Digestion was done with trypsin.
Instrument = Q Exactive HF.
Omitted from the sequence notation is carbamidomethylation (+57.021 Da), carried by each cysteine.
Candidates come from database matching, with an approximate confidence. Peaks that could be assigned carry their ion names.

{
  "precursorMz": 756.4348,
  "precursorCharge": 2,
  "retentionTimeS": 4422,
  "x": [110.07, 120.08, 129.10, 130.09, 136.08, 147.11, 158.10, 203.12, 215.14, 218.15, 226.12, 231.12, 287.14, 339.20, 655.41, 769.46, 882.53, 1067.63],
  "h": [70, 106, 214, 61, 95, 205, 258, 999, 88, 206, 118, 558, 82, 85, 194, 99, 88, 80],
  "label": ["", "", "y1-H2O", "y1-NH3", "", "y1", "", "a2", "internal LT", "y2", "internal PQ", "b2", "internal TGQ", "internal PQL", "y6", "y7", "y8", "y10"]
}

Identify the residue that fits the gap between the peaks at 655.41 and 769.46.
The gap is 114.05, which matches asparagine (N), residue mass 114.04.

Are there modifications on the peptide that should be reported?
No.

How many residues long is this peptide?
It contains 14 residues.

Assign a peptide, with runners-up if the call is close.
{"MVLTGQINPQLVAK": "very strong"}

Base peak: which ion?
Ion: a2. m/z: 203.12. Corresponds to the first 2 residues (MV), charge 1+, minus CO.

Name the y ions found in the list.
y1, y2, y6, y7, y8 and y10.

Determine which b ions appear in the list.
b2.